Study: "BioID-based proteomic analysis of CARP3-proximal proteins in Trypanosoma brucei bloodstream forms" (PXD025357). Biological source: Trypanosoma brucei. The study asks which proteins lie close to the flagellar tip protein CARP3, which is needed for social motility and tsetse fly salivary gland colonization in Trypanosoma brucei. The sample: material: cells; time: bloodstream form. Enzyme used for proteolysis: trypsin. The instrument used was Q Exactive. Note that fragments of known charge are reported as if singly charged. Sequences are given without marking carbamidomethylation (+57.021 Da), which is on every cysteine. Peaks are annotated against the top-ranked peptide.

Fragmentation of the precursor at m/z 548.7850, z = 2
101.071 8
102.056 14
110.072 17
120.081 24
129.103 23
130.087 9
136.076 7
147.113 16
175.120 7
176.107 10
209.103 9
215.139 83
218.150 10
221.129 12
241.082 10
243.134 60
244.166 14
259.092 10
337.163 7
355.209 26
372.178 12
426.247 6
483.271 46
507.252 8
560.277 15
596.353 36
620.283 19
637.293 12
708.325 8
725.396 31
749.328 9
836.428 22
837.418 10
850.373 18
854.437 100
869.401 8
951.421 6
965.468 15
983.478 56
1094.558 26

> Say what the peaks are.
147.113,y1
218.150,y2
355.209,y3
426.247,y4
483.271,y5
596.353,y6
725.396,y7
854.437,y8
983.478,y9
243.134,b2
372.178,b3
129.103,y1-H2O
130.087,y1-NH3
836.428,y8-H2O
837.418,y8-NH3
965.468,y9-H2O
215.139,a2
209.103,int(AH)
241.082,int(EE-H2O)
259.092,int(EE)
337.163,int(GAHA)
102.056,Imm-E
110.072,Imm-H

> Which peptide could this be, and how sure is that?
IEEELGAHAK - very strong